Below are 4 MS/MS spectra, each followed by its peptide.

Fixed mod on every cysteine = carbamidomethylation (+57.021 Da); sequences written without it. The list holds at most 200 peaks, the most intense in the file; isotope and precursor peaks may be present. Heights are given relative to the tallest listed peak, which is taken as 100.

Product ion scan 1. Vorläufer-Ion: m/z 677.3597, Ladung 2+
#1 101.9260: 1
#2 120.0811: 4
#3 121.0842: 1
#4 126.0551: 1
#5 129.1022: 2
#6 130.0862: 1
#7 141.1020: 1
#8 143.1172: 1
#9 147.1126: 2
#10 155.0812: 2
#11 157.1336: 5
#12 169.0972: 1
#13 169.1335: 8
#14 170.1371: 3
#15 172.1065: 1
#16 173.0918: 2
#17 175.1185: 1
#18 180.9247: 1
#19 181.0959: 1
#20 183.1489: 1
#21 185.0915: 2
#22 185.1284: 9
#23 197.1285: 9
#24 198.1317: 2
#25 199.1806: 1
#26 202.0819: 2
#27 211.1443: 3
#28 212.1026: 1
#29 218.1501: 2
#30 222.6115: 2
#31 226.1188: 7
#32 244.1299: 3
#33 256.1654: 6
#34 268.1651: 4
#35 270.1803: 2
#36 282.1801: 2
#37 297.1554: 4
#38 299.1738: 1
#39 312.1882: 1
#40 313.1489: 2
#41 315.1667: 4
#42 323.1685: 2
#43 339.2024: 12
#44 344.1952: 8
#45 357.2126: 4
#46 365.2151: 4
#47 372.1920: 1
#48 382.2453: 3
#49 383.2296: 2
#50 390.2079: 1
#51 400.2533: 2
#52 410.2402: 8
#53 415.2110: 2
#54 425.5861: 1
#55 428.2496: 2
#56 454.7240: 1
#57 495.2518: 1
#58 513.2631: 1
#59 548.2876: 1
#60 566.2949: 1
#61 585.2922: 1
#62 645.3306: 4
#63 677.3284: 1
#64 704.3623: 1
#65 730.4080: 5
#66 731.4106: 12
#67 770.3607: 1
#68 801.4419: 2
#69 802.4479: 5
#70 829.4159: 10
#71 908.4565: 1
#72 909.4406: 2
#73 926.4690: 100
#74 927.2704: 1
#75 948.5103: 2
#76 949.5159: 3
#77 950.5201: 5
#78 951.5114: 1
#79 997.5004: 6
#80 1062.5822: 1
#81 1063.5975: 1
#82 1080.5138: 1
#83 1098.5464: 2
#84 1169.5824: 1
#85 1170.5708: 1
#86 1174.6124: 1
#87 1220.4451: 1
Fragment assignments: 175.1185 -> y1 +R | 390.2079 -> y4 +ASG | 645.3306 -> y7 +PSA | 323.1685 -> y7++ | 829.4159 -> y9 +PS | 415.2110 -> y9++ | 926.4690 -> y10 +P | 997.5004 -> y11 +A | 1098.5464 -> y12 +T | 1169.5824 -> y13 +A | 585.2922 -> y13++ | 185.1284 -> b2 +AL | 256.1654 -> b3 +A | 357.2126 -> b4 +T | 428.2496 -> b5 +A | 908.4565 -> y10-H2O | 909.4406 -> y10-NH3 | 339.2024 -> b4-H2O | 410.2402 -> b5-H2O | 157.1336 -> a2 | 400.2533 -> a5 | 141.1020 -> int. AP-CO | 155.0812 -> int. AT-H2O | 169.0972 -> int. AP | 173.0918 -> int. AT | 185.0915 -> int. PS | 226.1188 -> int. ATA-H2O | 244.1299 -> int. ATA
Candidate: ALATAPPSPSAASGR
Confidence in the match: 90%
Formula: C57H96N18O20; Mass error: +0.0 ppm; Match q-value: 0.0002; Order taken from the database: A1-L2, P7-S8, P9-A11, A12-G14

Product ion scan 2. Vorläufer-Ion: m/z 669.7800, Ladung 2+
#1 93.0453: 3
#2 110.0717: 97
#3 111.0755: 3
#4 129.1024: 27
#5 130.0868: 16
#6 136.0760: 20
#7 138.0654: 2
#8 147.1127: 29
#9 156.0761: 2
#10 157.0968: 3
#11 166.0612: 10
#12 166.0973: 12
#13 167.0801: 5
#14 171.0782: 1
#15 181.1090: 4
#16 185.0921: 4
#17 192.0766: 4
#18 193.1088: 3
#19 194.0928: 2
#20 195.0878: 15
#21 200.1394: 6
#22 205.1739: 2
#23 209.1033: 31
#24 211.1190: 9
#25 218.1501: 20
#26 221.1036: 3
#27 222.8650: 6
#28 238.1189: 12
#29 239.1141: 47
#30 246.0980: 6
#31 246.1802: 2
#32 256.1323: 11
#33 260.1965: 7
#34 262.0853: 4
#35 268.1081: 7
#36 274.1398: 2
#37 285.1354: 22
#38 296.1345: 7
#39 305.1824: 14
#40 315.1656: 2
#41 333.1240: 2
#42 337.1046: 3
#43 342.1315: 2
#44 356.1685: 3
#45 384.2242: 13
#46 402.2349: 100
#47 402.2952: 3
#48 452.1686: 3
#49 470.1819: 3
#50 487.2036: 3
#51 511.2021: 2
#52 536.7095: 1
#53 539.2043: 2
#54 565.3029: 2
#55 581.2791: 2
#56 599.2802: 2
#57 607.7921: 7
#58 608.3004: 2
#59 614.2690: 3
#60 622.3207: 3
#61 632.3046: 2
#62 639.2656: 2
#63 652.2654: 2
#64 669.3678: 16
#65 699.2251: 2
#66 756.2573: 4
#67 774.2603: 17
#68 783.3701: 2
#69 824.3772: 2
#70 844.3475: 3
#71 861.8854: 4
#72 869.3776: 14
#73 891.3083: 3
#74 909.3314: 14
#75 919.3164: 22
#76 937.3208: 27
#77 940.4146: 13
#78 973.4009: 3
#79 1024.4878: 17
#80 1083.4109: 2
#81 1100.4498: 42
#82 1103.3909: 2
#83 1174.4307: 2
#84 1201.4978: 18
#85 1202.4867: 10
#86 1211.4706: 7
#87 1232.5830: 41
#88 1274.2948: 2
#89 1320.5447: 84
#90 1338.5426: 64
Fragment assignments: 147.1127 -> y1 +K | 218.1501 -> y2 +A | 305.1824 -> y3 +S | 402.2349 -> y4 +P | 565.3029 -> y5 +Y | 622.3207 -> y6 +G | 869.3776 -> y8 +SC | 940.4146 -> y9 +A | 1100.4498 -> y10 +C | 1201.4978 -> y11 +T | 239.1141 -> b2 +HT | 470.1819 -> b4 +CA | 774.2603 -> b7 +SCG | 937.3208 -> b8 +Y | 129.1024 -> y1-H2O | 130.0868 -> y1-NH3 | 200.1394 -> y2-H2O | 384.2242 -> y4-H2O | 221.1036 -> b2-H2O | 452.1686 -> b4-H2O | 539.2043 -> b5-H2O | 756.2573 -> b7-H2O | 919.3164 -> b8-H2O | 1174.4307 -> b11-H2O | 211.1190 -> a2 | 909.3314 -> a8 | 157.0968 -> int. PS-CO | 167.0801 -> int. PS-H2O | 185.0921 -> int. PS | 262.0853 -> int. TC | 333.1240 -> int. TCA | 110.0717 -> imm H | 136.0760 -> imm Y | 111.0755 -> imm H 13C
Candidate: HTCASCGYPSAK
Confidence in the match: 99%
Formula: C54H83N17O19S2; Mass error: -2.8 ppm; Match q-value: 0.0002; Order taken from the database: S5-C6

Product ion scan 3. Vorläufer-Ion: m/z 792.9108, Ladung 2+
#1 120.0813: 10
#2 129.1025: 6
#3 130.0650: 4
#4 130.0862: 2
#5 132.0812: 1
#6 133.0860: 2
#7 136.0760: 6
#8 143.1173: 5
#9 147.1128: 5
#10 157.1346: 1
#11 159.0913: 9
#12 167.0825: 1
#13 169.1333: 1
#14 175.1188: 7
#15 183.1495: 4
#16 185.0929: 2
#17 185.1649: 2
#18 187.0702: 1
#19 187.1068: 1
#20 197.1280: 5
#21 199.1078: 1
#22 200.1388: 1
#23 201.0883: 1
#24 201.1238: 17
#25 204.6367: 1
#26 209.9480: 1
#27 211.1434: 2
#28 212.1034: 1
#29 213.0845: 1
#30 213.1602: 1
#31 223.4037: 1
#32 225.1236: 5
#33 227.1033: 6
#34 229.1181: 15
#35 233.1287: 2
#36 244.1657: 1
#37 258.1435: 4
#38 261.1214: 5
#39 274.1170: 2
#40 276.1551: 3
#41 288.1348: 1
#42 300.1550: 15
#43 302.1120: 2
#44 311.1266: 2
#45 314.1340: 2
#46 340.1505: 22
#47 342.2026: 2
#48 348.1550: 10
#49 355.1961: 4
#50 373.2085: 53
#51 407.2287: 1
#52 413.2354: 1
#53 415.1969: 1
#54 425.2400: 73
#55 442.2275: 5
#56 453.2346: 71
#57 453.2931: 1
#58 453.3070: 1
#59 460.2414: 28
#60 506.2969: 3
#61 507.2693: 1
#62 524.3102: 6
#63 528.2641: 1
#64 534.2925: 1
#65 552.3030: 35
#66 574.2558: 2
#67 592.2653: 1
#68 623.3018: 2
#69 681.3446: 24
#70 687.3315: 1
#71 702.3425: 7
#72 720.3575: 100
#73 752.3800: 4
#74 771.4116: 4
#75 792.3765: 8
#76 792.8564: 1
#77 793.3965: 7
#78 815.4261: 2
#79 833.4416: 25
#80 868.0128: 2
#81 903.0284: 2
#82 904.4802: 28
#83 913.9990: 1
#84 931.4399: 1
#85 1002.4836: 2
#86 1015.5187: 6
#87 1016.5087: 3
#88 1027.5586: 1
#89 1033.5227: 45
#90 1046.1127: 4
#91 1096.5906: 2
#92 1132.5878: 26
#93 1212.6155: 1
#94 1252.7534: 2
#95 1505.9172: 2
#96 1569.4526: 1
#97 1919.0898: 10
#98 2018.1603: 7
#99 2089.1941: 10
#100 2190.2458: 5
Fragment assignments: 147.1128 -> y1 +K | 276.1551 -> y2 +E | 373.2085 -> y3 +P | 460.2414 -> y4 +S | 623.3018 -> y5 +Y | 720.3575 -> y6 +P | 833.4416 -> y7 +L | 904.4802 -> y8 +A | 1033.5227 -> y9 +E | 1132.5878 -> y10 +V | 225.1236 -> b2 +[Gln->pyro-Glu]-QL | 340.1505 -> b3 +D | 453.2346 -> b4 +I | 552.3030 -> b5 +V | 681.3446 -> b6 +E | 752.3800 -> b7 +A | 1212.6155 -> b11 | 129.1025 -> y1-H2O | 130.0862 -> y1-NH3 | 258.1435 -> y2-H2O | 355.1961 -> y3-H2O | 442.2275 -> y4-H2O | 702.3425 -> y6-H2O | 815.4261 -> y7-H2O | 1015.5187 -> y9-H2O | 534.2925 -> b5-H2O | 197.1280 -> a2 | 425.2400 -> a4 | 524.3102 -> a5 | 167.0825 -> int. SP-H2O | 183.1495 -> int. LP-CO | 185.0929 -> int. SP | 185.1649 -> int. IV-CO | 199.1078 -> int. PE-CO | 201.0883 -> int. EA | 201.1238 -> int. LD-CO | 211.1434 -> int. LP | 213.1602 -> int. IV | 227.1033 -> int. PE | 229.1181 -> int. LD | 233.1287 -> int. PY-CO | 261.1214 -> int. PY | 300.1550 -> int. VEA | 314.1340 -> int. SPE | 342.2026 -> int. LDI | 348.1550 -> int. PYS | 136.0760 -> imm Y
Candidate: [Gln->pyro-Glu]-QLDIVEALPYSPEK
Confidence in the match: 99%
Formula: C73H113N15O24; Mass error: -0.8 ppm; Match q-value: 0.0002; Order taken from the database: Q1-L2

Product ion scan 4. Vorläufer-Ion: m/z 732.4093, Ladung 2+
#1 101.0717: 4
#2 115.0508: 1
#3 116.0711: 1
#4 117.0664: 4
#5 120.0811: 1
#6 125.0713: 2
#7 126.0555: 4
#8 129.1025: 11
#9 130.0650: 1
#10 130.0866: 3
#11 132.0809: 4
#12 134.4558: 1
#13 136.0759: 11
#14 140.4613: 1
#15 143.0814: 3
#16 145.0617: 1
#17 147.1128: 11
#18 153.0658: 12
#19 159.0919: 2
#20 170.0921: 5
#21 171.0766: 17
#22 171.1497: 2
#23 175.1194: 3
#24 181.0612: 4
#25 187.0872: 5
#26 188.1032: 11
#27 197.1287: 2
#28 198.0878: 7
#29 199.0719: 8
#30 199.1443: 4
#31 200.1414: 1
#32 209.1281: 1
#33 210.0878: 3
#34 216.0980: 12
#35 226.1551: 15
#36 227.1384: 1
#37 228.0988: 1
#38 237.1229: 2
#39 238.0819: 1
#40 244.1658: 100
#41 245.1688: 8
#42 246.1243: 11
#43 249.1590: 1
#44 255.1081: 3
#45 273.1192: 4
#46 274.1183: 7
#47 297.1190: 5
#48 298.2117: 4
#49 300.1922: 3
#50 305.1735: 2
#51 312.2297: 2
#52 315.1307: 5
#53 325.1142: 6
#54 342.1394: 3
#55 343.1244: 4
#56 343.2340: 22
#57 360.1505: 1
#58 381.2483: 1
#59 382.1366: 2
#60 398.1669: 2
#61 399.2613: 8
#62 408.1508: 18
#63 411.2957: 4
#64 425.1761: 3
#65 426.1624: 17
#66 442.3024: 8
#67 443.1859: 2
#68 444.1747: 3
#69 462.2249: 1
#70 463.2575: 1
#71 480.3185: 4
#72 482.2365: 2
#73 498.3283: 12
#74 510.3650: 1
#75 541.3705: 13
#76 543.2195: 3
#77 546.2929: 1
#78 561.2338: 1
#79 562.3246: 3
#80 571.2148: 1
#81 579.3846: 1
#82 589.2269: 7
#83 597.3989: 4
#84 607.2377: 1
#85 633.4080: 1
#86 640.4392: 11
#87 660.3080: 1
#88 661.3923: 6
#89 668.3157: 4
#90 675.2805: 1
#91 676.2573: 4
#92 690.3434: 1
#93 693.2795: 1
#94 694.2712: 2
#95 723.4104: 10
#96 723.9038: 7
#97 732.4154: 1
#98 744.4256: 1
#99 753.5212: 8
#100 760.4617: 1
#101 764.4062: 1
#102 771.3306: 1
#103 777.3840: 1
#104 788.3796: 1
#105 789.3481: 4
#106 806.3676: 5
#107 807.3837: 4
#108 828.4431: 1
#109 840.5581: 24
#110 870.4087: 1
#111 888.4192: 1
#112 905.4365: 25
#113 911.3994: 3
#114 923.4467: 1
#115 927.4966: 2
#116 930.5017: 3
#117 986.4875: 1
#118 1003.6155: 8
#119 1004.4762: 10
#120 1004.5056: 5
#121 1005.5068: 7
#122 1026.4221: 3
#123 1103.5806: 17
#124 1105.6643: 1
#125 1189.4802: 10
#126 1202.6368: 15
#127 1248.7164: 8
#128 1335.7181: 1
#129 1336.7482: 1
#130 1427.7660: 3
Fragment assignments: 147.1128 -> y1 +K | 244.1658 -> y2 +P | 343.2340 -> y3 +V | 442.3024 -> y4 +V | 541.3705 -> y5 +V | 640.4392 -> y6 +V | 753.5212 -> y7 +L | 840.5581 -> y8 +S | 1003.6155 -> y9 +Y | 1248.7164 -> y12 +GST | 216.0980 -> b2 +QS | 273.1192 -> b3 +G | 360.1505 -> b4 +S | 923.4467 -> b9 | 129.1025 -> y1-H2O | 130.0866 -> y1-NH3 | 226.1551 -> y2-H2O | 227.1384 -> y2-NH3 | 198.0878 -> b2-H2O | 199.0719 -> b2-NH3 | 255.1081 -> b3-H2O | 342.1394 -> b4-H2O | 343.1244 -> b4-NH3 | 443.1859 -> b5-H2O | 444.1747 -> b5-NH3 | 607.2377 -> b6-NH3 | 693.2795 -> b7-H2O | 694.2712 -> b7-NH3 | 806.3676 -> b8-H2O | 905.4365 -> b9-H2O | 1004.5056 -> b10-H2O | 1103.5806 -> b11-H2O | 1202.6368 -> b12-H2O | 101.0717 -> a1 | 188.1032 -> a2 | 723.4104 -> precursor-H2O++ | 117.0664 -> int. SG-CO | 145.0617 -> int. SG | 171.1497 -> int. VV-CO | 197.1287 -> int. VP | 199.1443 -> int. VV | 298.2117 -> int. VVV | 300.1922 -> int. SLV | 312.2297 -> int. LVV | 399.2613 -> int. SLVV | 411.2957 -> int. LVVV | 463.2575 -> int. YSLV | 136.0759 -> imm Y | 245.1688 -> y2 13C | 1005.5068 -> b10-H2O 13C
Candidate: QSGSTYSLVVVVPK
Confidence in the match: 99%
Formula: C66H110N16O21; Mass error: +0.6 ppm; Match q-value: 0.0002; Order taken from the database: Q1-S2

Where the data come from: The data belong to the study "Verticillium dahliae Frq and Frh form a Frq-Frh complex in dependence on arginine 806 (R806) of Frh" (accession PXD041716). Derived from Verticillium dahliae JR2. Enzyme used for proteolysis: trypsin. Run on Q Exactive HF. Note that fragments of known charge are reported as if singly charged.